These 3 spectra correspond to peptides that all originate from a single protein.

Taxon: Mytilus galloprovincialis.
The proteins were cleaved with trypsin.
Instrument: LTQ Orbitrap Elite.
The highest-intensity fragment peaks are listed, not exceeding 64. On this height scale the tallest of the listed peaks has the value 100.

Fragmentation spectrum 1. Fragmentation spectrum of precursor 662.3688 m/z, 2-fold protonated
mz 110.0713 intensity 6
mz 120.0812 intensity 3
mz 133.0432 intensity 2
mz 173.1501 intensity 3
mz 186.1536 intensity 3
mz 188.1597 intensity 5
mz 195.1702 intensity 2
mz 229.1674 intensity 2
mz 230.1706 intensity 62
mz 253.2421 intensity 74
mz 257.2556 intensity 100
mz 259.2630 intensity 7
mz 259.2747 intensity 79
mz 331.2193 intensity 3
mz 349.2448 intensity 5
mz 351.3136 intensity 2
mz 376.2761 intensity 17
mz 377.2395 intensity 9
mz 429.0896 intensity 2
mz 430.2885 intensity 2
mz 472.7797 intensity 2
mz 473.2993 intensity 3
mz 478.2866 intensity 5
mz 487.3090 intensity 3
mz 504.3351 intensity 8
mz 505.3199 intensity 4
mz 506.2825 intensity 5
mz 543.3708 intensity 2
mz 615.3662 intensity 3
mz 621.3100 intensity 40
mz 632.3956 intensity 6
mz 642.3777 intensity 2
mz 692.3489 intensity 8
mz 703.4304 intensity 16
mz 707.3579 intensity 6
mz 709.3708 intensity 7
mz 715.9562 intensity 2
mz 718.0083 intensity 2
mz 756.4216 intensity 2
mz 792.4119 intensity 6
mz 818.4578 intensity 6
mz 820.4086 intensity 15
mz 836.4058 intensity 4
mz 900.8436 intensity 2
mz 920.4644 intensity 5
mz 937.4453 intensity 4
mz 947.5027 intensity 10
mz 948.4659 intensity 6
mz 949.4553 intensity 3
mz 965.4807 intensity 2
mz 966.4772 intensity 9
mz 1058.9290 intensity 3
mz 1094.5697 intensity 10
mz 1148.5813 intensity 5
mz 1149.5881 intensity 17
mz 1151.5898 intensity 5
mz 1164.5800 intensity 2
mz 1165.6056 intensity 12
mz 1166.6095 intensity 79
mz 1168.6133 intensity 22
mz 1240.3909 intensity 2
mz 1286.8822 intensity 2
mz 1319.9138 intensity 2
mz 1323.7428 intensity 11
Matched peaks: 376.2761 = y1; 504.3351 = y2; 632.3956 = y3; 703.4304 = y4; 818.4578 = y5; 947.5027 = y6; 377.2395 = b1; 506.2825 = b2; 621.3100 = b3; 692.3489 = b4; 820.4086 = b5; 948.4659 = b6; 487.3090 = y2-NH3; 615.3662 = y3-NH3; 349.2448 = a1; 478.2866 = a2; 792.4119 = a5; 920.4644 = a6; 1323.7428 = precursor; 120.0812 = Imm-F; 230.1706 = whole tag
What it could be:
* [+229.1629]-FEDAQQK[+229.1629]: 99%

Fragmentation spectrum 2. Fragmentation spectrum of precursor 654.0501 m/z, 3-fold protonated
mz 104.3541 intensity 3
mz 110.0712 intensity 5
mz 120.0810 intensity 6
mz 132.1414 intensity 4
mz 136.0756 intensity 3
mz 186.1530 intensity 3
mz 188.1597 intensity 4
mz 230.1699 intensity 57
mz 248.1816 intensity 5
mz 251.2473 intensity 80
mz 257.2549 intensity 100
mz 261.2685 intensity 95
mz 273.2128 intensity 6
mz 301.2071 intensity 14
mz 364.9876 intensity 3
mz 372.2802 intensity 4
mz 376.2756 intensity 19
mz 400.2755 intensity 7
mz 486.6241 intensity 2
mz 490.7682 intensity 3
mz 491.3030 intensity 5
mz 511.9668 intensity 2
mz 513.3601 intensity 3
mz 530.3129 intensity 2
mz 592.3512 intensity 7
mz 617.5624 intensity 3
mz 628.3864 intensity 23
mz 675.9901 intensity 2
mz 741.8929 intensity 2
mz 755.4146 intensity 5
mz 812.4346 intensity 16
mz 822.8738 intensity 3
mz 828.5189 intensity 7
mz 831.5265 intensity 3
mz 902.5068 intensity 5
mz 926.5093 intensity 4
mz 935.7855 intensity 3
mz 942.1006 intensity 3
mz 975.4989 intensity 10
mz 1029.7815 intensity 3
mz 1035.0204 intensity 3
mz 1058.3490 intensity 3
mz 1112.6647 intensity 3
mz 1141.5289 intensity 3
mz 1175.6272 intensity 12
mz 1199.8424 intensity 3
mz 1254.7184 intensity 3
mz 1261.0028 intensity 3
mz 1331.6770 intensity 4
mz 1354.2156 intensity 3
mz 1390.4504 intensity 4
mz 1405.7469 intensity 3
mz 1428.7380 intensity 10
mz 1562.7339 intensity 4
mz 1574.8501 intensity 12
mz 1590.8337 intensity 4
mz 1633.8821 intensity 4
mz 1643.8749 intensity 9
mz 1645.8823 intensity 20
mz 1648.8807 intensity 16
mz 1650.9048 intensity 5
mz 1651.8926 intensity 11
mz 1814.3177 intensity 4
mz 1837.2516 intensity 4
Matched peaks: 376.2756 = y1; 491.3030 = y2; 592.3512 = y3; 755.4146 = y4; 812.4346 = y5; 975.4989 = y6; 301.2071 = b1; 400.2755 = b2; 513.3601 = b3; 628.3864 = b4; 273.2128 = a1; 372.2802 = a2; 136.0756 = Imm-Y; 230.1699 = whole tag
What it could be:
* [+229.1629]-AVLDK[+229.1629]YGYTDK[+229.1629]: 99%

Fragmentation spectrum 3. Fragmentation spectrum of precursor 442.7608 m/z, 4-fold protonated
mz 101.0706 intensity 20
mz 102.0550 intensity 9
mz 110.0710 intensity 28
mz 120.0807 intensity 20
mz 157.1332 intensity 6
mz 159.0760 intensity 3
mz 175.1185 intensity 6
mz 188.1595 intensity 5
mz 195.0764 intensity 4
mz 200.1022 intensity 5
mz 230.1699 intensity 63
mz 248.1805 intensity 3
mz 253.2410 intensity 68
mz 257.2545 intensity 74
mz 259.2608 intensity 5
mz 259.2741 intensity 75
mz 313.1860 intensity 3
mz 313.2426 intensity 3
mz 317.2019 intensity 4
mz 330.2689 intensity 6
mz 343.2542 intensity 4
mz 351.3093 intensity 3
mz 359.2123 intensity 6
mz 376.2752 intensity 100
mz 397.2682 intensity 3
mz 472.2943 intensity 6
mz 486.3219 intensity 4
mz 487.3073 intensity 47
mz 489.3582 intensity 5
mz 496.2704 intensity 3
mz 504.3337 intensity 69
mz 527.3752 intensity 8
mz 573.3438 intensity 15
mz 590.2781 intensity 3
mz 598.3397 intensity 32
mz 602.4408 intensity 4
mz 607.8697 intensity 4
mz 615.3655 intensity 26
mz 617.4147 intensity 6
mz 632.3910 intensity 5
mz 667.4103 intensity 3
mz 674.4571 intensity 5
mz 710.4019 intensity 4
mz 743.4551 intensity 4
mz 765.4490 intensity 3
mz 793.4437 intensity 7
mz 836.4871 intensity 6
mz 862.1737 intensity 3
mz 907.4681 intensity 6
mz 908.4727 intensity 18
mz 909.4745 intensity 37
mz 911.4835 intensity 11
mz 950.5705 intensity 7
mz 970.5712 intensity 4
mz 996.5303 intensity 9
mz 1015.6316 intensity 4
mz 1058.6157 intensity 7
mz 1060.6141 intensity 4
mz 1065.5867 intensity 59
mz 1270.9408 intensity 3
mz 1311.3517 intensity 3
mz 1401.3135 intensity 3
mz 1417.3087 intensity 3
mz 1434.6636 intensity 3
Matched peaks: 376.2752 = y1; 504.3337 = y2; 632.3910 = y3; 317.2019 = b1; 674.4571 = b2; 950.5705 = b4; 1065.5867 = b5; 486.3219 = y2-H2O; 487.3073 = y2-NH3; 615.3655 = y3-NH3; 101.0706 = Imm-Q; 102.0550 = Imm-E; 120.0807 = Imm-F; 230.1699 = whole tag
What it could be:
* [+229.1629]-SK[+229.1629]FEDAQQK[+229.1629]: 99%

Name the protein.
Protein disulfide-isomerase (MGAL_10B041861, A0A8B6G1S8).

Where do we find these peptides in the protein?
AVLDKYGYTDK (183-193), SKFEDAQQK (204-212), FEDAQQK (206-212).

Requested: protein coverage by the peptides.
20/492 residues (4%).